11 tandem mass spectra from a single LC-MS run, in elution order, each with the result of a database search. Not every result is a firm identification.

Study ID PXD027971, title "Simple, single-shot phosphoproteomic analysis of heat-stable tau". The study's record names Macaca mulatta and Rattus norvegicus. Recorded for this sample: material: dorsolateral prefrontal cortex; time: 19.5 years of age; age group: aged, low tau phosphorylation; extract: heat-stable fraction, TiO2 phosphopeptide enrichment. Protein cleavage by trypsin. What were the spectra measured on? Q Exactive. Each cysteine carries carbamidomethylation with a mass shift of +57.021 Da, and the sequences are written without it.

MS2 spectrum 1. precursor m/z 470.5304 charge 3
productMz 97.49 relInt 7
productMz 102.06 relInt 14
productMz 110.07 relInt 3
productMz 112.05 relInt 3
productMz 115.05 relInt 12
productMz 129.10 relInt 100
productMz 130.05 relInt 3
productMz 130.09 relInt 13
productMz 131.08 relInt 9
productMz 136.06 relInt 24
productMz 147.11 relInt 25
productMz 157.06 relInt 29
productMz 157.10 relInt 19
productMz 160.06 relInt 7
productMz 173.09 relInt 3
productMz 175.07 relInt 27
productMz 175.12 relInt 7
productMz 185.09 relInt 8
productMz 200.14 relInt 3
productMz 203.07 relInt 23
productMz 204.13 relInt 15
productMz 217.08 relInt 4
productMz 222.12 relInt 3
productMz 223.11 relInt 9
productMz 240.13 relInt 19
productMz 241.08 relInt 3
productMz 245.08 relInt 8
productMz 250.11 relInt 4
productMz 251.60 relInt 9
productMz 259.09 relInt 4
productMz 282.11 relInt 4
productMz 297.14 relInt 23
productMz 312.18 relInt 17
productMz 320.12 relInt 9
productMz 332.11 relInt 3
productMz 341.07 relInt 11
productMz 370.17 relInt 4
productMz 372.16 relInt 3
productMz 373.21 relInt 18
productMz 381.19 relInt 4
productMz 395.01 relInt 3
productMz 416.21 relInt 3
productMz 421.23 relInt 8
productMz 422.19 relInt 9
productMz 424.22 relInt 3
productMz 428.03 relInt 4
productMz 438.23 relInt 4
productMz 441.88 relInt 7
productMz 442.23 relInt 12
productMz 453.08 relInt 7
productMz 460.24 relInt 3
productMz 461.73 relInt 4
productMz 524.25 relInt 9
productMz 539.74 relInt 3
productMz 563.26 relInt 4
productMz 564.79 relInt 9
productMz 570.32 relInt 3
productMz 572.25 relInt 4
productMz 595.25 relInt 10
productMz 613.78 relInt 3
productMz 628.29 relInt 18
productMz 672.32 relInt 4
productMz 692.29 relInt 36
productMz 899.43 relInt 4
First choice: SDEEEKPDM(+15.99)EGK [90%]
Assignments:
- 129.10: y1-H2O
- 692.29: y6
- 175.07: a2
- 147.11: y1
- 203.07: b2
- 628.29: y6-CH4SO
- 204.13: y2
- 102.06: immonium E
- 130.09: y1-NH3
- 595.25: y10-H2O^2
- 416.21: y4-CH4SO
- 539.74: y9^2
- 332.11: b3

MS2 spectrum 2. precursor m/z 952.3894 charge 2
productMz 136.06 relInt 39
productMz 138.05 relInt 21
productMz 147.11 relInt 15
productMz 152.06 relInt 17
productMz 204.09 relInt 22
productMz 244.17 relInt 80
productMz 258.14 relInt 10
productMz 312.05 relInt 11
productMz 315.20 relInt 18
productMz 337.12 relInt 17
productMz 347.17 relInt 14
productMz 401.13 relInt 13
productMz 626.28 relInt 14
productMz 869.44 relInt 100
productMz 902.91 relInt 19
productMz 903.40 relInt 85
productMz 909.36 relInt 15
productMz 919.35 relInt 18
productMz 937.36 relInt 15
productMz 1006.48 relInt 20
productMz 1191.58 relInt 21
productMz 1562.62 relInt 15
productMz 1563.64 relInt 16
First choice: S(+79.97)SEDVDGQHPAQEEAPK [60%] or SS(+79.97)EDVDGQHPAQEEAPK [30%]
Assignments, assuming the first:
- 869.44: y8
- 903.40: precursor-H3PO4^2
- 244.17: y2
- 1191.58: y11
- 1006.48: y9
- 315.20: y3
- 1563.64: b15-H3PO4 isotope
- 937.36: b9-H3PO4
- 147.11: y1
- 1562.62: b15-H3PO4
- 401.13: b4-H3PO4

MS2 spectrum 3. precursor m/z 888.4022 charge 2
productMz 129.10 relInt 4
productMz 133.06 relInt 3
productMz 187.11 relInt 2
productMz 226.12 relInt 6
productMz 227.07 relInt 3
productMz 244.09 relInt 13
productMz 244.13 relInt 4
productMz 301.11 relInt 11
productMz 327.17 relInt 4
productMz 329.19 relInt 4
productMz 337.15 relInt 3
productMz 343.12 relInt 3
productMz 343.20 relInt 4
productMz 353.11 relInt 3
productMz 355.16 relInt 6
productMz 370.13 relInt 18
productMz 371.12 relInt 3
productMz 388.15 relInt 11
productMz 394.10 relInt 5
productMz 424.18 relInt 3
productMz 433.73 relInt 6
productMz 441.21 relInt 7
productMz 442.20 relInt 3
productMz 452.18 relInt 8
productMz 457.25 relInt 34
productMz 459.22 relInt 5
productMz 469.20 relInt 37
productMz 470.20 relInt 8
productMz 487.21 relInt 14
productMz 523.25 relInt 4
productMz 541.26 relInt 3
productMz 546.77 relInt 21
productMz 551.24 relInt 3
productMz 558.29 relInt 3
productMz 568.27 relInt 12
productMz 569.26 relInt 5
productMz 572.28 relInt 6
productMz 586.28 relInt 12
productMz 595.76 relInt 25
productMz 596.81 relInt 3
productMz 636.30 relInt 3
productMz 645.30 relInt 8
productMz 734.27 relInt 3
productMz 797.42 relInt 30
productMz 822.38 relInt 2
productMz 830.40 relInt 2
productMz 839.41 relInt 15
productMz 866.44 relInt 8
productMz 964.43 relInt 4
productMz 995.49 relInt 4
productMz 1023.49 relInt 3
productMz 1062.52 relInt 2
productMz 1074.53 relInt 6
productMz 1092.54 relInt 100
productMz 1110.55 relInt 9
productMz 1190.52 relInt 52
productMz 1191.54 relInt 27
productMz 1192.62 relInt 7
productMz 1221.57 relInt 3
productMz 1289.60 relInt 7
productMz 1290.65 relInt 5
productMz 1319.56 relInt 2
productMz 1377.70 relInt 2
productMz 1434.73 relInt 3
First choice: DQGSVVPES(+79.97)PKDQGPR [99%]
Assignments:
- 1092.54: y10-H3PO4
- 1190.52: y10
- 469.20: b5-H2O
- 457.25: y4
- 797.42: y7
- 595.76: y10^2
- 546.77: y10-H3PO4^2
- 370.13: b4-H2O
- 839.41: precursor-H3PO4^2
- 487.21: b5
- 244.09: b2
- 586.28: b6
- 568.27: b6-H2O
- 388.15: b4
- 301.11: b3
- 866.44: y8-H3PO4
- 645.30: y11^2
- 1289.60: y11
- 433.73: y8-H3PO4^2
- 572.28: y5
- 394.10: internal-PES(+79.97)
- 459.22: a5
- 343.20: internal-GSVV
- 244.13: internal-KD
- 329.19: y3
- 964.43: y8
- 995.49: y9-H3PO4
- 558.29: a6
- 371.12: b4-NH3
- 1434.73: y14-H3PO4
- 1221.57: b12-H3PO4
- 734.27: internal-PES(+79.97)PKD
- 227.07: b2-NH3
- 636.30: y11-H2O^2
- 822.38: y15-NH3^2
- 1377.70: y13-H3PO4
- 1319.56: b12
- 187.11: internal-SV

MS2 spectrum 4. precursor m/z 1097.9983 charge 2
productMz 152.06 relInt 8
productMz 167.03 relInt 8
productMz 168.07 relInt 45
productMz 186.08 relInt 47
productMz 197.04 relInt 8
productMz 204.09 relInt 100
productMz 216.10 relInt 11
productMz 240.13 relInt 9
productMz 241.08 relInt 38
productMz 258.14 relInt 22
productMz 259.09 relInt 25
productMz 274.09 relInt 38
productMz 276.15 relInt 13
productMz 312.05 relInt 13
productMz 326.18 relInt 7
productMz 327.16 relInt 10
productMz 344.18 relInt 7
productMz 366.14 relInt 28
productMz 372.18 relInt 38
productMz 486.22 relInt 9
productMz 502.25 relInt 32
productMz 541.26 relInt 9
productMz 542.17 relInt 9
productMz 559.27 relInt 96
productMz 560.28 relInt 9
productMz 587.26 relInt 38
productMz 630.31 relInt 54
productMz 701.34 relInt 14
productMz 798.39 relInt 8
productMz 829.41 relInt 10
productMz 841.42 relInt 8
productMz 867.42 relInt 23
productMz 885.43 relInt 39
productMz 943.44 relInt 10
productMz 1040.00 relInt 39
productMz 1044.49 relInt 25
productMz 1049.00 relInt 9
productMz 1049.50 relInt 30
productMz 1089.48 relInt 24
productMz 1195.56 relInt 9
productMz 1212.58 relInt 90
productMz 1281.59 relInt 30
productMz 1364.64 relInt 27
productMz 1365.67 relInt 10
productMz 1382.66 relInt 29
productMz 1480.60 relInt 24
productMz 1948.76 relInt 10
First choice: (+42.01)-SELNTKTS(+79.97)PATNQAAGPEEK [70%] or (+42.01)-SELNTKT(+79.97)SPATNQAAGPEEK [30%]
Species: Macaca mulatta
Assignments, assuming the first:
- 559.27: y5
- 1212.58: y12
- 630.31: y6
- 885.43: b8-H3PO4
- 587.26: b5
- 241.08: b2-H2O
- 372.18: b3
- 502.25: y4
- 1281.59: y13-H3PO4
- 1382.66: y14-H3PO4
- 259.09: b2
- 1044.49: y10
- 1089.48: precursor-NH3^2
- 258.14: y2-H2O
- 701.34: y7
- 276.15: y2
- 216.10: internal-NT
- 943.44: y9
- 829.41: y8
- 1049.00: precursor-H3PO4^2
- 1195.56: y12-NH3
- 486.22: b4
- 541.26: y5-H2O
- 798.39: b7-H2O
- 344.18: a3

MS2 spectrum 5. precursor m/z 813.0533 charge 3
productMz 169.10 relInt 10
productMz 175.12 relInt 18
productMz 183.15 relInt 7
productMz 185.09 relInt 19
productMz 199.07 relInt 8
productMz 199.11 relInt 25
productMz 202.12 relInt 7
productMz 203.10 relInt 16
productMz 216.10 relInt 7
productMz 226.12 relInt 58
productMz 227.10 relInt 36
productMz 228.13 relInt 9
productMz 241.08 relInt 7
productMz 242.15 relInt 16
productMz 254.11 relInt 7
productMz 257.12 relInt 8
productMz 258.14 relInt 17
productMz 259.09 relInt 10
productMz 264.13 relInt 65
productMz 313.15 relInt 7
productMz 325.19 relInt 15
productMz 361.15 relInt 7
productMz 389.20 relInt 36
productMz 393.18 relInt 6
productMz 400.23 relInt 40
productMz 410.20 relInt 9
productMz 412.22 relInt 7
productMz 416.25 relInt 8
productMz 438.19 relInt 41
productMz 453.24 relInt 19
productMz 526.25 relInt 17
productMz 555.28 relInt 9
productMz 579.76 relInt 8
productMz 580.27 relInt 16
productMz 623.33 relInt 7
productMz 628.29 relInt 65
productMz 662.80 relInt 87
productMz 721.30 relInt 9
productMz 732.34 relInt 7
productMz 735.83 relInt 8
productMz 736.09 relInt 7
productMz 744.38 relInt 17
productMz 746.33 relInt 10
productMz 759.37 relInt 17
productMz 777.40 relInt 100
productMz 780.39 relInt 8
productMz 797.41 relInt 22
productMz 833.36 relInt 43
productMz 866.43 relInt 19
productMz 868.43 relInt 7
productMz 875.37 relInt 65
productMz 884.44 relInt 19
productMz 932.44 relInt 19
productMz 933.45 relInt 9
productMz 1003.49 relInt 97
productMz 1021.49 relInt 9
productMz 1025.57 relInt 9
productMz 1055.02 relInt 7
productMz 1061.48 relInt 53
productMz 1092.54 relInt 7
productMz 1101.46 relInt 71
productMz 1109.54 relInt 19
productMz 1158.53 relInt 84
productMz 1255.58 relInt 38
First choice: LQQGAGLESPQVQPEPGPGS(+79.97)PQR [90%]
Species: Macaca mulatta
Assignments:
- 777.40: y8-H3PO4
- 1003.49: y10-H3PO4
- 1101.46: y10
- 875.37: y8
- 226.12: internal-PQ
- 438.19: y8^2
- 400.23: y3
- 389.20: y8-H3PO4^2
- 227.10: internal-PE
- 199.11: internal-PE-CO
- 797.41: b8
- 1109.54: b11
- 453.24: internal-PQVQ
- 884.44: b9
- 866.43: b9-H2O
- 185.09: internal-SP
- 175.12: y1
- 242.15: b2
- 325.19: internal-PQV
- 228.13: internal-QV
- 721.30: y6
- 410.20: b4-NH3
- 555.28: b6
- 780.39: precursor-H3PO4^3
- 257.12: internal-QQ
- 361.15: y6^2
- 313.15: internal-SPQ
- 412.22: internal-SPQV
- 623.33: y6-H3PO4

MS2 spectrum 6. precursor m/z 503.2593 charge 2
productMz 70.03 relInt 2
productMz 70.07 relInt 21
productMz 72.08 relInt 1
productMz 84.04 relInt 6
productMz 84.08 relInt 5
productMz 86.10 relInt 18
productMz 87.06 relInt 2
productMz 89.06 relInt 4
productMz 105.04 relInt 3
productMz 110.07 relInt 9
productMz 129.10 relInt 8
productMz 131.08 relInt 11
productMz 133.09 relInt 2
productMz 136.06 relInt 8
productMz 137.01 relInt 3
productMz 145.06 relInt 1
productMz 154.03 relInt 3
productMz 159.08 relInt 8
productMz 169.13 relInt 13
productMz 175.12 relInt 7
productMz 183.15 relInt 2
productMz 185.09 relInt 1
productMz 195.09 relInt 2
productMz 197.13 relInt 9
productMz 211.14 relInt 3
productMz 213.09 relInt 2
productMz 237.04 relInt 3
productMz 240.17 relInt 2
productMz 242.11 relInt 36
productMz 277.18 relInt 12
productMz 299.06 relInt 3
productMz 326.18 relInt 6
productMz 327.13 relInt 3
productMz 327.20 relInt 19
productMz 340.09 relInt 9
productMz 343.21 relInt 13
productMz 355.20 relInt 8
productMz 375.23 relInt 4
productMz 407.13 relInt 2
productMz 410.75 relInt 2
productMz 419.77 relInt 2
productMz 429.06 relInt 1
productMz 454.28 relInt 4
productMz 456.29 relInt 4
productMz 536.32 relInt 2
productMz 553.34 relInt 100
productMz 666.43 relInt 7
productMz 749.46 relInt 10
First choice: SAT(+79.97)LPLPAR [99%]
Assignments:
- 553.34: y5
- 242.11: b3-H3PO4
- 70.07: immonium P
- 86.10: immonium L/I
- 343.21: y3
- 277.18: y5^2
- 131.08: a2
- 749.46: y7-H3PO4
- 340.09: b3
- 159.08: b2
- 355.20: b4-H3PO4
- 175.12: y1
- 666.43: y6
- 326.18: y3-NH3
- 456.29: y4
- 375.23: y7-H3PO4^2
- 211.14: internal-LP
- 183.15: internal-LP-CO
- 536.32: y5-NH3
- 410.75: y8-H3PO4^2

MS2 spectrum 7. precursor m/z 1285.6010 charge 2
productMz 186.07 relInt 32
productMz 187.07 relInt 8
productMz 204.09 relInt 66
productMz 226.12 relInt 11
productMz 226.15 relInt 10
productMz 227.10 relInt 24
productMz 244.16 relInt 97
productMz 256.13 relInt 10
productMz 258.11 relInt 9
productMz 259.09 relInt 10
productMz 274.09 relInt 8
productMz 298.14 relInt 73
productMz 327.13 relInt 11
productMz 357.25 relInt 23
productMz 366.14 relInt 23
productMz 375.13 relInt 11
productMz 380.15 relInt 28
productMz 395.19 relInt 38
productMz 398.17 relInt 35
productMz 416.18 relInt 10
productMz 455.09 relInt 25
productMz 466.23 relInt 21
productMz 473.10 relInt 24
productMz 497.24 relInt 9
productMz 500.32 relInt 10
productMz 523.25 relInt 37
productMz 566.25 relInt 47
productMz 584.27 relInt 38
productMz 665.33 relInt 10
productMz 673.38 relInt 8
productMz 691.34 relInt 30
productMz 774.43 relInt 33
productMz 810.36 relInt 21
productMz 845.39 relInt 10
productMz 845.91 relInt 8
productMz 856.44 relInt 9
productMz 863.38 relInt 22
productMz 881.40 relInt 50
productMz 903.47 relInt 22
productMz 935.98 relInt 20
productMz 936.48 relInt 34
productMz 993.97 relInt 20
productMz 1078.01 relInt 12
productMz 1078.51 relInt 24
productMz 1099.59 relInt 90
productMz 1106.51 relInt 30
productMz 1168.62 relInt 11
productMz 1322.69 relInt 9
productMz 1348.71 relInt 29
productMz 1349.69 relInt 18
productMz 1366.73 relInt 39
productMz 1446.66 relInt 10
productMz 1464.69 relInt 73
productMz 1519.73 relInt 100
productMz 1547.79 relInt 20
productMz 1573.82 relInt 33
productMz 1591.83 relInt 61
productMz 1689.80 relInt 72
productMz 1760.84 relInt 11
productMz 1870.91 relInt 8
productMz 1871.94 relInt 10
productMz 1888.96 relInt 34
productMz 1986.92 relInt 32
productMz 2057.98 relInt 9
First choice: EGAASPAPEAPQPTS(+79.97)PVETSTQLPK [95%]
Species: Macaca mulatta
Assignments:
- 244.16: y2
- 1099.59: y10
- 298.14: internal-APE
- 1464.69: y13
- 1689.80: y15
- 1591.83: y15-H3PO4
- 881.40: b10
- 566.25: b7-H2O
- 1366.73: y13-H3PO4
- 395.19: internal-PAPE
- 584.27: b7
- 523.25: internal-PEAPQ
- 398.17: b5-H2O
- 1888.96: y18-H3PO4
- 774.43: y7
- 1986.92: y18
- 1106.51: b12
- 227.10: internal-PE
- 1078.51: a12
- 357.25: y3
- 863.38: b10-H2O
- 903.47: y8
- 466.23: internal-PAPEA
- 810.36: b9
- 993.97: y18^2
- 1078.01: y20^2
- 226.12: internal-PQ
- 1168.62: y11-H3PO4
- 1760.84: y16
- 256.13: internal-ASP
- 416.18: b5
- 226.15: y2-H2O
- 2057.98: y19
- 258.11: b3
- 673.38: y6
- 187.07: b2

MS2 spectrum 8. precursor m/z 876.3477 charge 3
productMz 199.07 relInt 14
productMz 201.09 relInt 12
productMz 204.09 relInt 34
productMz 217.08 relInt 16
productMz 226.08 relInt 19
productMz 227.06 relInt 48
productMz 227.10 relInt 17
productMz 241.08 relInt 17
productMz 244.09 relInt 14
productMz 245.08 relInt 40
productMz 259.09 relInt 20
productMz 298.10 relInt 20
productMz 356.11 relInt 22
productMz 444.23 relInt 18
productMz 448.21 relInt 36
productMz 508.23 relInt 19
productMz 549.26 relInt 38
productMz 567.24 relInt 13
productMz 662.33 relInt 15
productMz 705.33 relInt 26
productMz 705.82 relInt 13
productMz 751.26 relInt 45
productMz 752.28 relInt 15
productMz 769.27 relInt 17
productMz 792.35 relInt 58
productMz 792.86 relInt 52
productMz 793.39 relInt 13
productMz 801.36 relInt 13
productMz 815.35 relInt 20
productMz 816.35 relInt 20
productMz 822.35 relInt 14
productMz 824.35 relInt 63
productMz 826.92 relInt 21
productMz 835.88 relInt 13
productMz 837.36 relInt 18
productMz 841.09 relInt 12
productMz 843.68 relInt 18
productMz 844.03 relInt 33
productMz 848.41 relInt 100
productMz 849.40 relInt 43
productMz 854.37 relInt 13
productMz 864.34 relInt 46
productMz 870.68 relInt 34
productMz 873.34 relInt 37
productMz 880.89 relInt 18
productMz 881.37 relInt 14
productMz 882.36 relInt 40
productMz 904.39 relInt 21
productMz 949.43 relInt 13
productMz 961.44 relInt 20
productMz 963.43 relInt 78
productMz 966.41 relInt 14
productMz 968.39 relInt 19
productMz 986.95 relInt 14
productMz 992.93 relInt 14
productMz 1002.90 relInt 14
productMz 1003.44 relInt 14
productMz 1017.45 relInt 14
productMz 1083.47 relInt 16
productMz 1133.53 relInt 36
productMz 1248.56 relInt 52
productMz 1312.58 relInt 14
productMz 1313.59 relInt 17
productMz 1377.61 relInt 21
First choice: ENGDESHLPERDS(+79.97)LSEEDWM(+15.99)R [65%] or ENGDESHLPERDSLS(+79.97)EEDWM(+15.99)R [20%]
Assignments, assuming the first:
- 824.35: y13-H3PO4^2
- 227.06: b2-NH3
- 864.34: b8-H2O
- 751.26: b7-H2O
- 882.36: b8
- 873.34: y13^2
- 870.68: precursor-NH3^3
- 226.08: b2-H2O
- 508.23: y3
- 968.39: y7
- 880.89: y14-H3PO4^2
- 444.23: y3-CH4SO
- 843.68: precursor-H3PO4^3
- 769.27: b7
- 992.93: y16-H3PO4^2
- 1002.90: b17^2
- 244.09: b2
- 854.37: a8
- 949.43: y15-H3PO4^2

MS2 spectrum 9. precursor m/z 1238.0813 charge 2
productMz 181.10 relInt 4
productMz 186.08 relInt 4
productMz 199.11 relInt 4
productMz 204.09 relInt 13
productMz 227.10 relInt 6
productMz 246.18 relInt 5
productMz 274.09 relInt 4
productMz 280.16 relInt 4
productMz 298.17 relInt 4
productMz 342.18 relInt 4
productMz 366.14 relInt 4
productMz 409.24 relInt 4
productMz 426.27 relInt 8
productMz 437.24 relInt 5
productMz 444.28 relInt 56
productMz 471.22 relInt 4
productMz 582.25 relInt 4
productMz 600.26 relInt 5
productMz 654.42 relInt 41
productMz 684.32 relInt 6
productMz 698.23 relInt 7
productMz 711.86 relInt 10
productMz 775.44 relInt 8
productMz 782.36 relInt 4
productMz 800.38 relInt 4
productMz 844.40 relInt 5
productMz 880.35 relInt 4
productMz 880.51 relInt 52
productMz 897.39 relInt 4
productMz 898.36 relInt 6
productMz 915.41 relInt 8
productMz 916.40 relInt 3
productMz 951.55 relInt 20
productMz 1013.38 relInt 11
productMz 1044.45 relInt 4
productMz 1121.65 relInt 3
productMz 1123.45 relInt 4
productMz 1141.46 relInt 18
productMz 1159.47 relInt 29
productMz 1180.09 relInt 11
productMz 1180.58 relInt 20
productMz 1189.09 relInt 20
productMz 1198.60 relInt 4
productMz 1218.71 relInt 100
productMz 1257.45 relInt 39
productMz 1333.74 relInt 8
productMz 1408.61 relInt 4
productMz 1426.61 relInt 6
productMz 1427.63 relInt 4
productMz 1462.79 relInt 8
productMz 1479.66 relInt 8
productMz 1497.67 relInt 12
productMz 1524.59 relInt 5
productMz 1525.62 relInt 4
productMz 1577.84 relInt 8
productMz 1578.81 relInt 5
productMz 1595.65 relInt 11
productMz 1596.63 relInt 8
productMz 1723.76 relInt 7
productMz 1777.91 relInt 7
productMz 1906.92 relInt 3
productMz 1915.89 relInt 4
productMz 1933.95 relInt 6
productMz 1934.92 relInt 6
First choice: KGSS(+79.97)EESLDEDPGLAPEPLPTVK [65%] or KGS(+79.97)SEESLDEDPGLAPEPLPTVK [30%]
Assignments, assuming the first:
- 1218.71: y12
- 444.28: y4
- 880.51: y8
- 654.42: y6
- 1257.45: b11
- 1159.47: b11-H3PO4
- 1189.09: precursor-H3PO4^2
- 951.55: y9
- 1497.67: b15-H3PO4
- 1595.65: b15
- 1013.38: b9
- 426.27: y4-H2O
- 915.41: b9-H3PO4
- 1777.91: y17
- 698.23: b6
- 1723.76: b17-H3PO4
- 227.10: internal-PE
- 246.18: y2
- 1524.59: b14
- 437.24: internal-PEPL
- 600.26: b6-H3PO4
- 298.17: internal-PTV
- 280.16: internal-PTV-H2O
- 880.35: b8-H2O
- 471.22: b5-H3PO4
- 342.18: b4-H3PO4
- 199.11: internal-PT
- 1044.45: b10-H3PO4
- 800.38: b8-H3PO4
- 409.24: internal-PLPT
- 181.10: internal-PT-H2O
- 1121.65: y11

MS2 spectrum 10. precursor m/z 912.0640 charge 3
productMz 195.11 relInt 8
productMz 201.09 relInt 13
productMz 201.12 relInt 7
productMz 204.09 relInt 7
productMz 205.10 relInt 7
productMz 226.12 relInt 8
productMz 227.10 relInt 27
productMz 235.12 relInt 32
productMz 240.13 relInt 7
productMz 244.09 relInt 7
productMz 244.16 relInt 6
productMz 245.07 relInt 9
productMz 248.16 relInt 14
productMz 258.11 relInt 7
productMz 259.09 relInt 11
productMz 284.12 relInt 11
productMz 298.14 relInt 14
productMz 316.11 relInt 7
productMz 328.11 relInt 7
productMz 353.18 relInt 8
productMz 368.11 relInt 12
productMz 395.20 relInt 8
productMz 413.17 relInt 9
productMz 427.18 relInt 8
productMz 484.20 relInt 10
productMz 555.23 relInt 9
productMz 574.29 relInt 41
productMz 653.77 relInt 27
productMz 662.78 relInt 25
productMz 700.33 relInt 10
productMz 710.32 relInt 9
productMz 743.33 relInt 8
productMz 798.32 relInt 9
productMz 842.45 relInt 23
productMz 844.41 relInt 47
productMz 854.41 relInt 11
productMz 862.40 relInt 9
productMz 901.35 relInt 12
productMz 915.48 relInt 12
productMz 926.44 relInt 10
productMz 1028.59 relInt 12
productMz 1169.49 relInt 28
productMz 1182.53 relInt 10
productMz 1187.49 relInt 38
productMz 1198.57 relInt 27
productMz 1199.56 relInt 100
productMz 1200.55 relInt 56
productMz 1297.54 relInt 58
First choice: HPAEEPEYAYHIPSSLDGS(+79.97)PQSSR [85%]
Species: Macaca mulatta
Assignments:
- 1199.56: y12-H3PO4
- 1297.54: y12
- 574.29: y5
- 1187.49: b10
- 235.12: b2
- 1169.49: b10-H2O
- 227.10: internal-EP
- 653.77: b11-H2O^2
- 662.78: b11^2
- 298.14: internal-PAE
- 201.09: internal-AE
- 259.09: internal-EE
- 700.33: y7-H3PO4
- 710.32: b12-H2O^2
- 798.32: y7
- 226.12: internal-PQ
- 427.18: internal-PAEE
- 201.12: internal-SL

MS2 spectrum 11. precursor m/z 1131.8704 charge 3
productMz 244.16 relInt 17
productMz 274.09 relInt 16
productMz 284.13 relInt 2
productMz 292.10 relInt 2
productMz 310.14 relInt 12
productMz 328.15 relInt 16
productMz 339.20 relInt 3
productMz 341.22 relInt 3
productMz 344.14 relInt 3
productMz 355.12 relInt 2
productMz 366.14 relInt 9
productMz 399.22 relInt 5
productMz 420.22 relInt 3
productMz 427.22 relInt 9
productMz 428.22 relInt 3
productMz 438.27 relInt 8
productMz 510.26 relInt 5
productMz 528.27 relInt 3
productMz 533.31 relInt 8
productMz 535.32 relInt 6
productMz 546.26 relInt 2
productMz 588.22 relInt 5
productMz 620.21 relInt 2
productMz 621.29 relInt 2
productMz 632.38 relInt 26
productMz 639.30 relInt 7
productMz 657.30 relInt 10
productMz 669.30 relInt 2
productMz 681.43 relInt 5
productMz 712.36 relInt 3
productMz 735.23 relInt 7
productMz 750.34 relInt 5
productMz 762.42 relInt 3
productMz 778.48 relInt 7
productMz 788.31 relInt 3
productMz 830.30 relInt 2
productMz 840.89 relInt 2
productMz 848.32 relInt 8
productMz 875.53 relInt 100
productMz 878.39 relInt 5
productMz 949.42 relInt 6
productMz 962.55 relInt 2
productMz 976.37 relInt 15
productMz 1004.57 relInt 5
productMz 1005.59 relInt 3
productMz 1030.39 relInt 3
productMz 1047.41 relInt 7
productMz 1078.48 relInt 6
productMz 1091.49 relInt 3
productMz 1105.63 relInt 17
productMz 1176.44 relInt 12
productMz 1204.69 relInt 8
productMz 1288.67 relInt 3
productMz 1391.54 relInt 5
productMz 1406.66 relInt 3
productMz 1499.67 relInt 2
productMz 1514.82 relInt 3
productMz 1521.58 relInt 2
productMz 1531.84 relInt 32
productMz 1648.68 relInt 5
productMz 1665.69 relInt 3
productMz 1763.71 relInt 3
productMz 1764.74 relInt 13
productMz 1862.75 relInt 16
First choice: SHS(+79.97)LDDLQAESGAEQDVPTEVTEPPPQIVPK [60%] or S(+79.97)HSLDDLQAESGAEQDVPTEVTEPPPQIVPK [25%]
Assignments, assuming the first:
- 875.53: y8
- 1531.84: y14
- 632.38: internal-PPPQIV
- 1105.63: y10
- 244.16: y2
- 1862.75: b17
- 328.15: internal-PTE
- 976.37: b8
- 1764.74: b17-H3PO4
- 310.14: internal-PTE-H2O
- 1176.44: b10
- 657.30: internal-PTEVTE
- 427.22: internal-VPTE
- 1204.69: y11
- 438.27: y8^2
- 533.31: internal-PPPQI
- 848.32: b7
- 1047.41: b9
- 778.48: y7
- 735.23: b6
- 535.32: internal-PPQIV
- 1078.48: b10-H3PO4
- 949.42: b9-H3PO4
- 681.43: y6
- 878.39: b8-H3PO4
- 750.34: b7-H3PO4
- 1004.57: y9
- 1391.54: b13
- 1665.69: b16-H3PO4
- 528.27: internal-PTEVT
- 420.22: internal-PPPQ
- 341.22: y6^2
- 1514.82: y14-NH3
- 344.14: internal-LDD
- 339.20: internal-PQI
- 1030.39: b9-NH3
- 620.21: b5
- 830.30: b7-H2O